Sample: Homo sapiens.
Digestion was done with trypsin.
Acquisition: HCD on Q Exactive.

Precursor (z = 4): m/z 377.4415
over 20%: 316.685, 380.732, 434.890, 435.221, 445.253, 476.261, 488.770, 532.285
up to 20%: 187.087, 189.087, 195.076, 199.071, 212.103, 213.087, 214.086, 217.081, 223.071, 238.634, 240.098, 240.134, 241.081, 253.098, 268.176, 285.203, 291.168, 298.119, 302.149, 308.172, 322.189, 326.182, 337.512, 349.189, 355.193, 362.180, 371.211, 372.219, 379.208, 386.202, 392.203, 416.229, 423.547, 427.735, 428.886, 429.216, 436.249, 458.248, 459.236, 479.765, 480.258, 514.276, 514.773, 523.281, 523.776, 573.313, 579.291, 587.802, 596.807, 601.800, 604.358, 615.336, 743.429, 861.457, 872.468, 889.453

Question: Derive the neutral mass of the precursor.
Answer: (m/z − 1.00728) × 4 = 1505.737 Da.

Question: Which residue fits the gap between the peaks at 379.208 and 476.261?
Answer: The two peaks differ by 97.053; this matches proline (P), residue mass 97.053.

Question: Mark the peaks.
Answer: 476.261 y4; 380.732 y6²⁺; 532.285 y9²⁺; 488.770 y8²⁺; 445.253 y7²⁺; 316.685 y5²⁺; 372.219 y6-NH3²⁺; 459.236 y4-NH3; 523.776 y9-NH3²⁺; 596.807 y10²⁺; 379.208 y3; 436.249 y7-H2O²⁺; 587.802 y10-H2O²⁺; 615.336 y5-NH3; 480.258 y8-NH3²⁺; 355.193 y9³⁺; 743.429 y6-NH3; 523.281 y9-H2O²⁺; 326.182 y8³⁺; 298.119 b2-NH3; 479.765 y8-H2O²⁺; 308.172 y5-NH3²⁺; 199.071 int ES-H2O; 189.087 int ES-CO; 238.634 y4²⁺; 322.189 y2; 302.149 int PGF; 217.081 int ES; 285.203 int KR; 362.180 y3-NH3; 458.248 y4-H2O; 872.468 y7-NH3

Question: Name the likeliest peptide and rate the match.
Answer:
- WQESSEKRPGFR: very strong, 99%

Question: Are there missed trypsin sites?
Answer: Yes, 1; the enzyme did not cut after K7.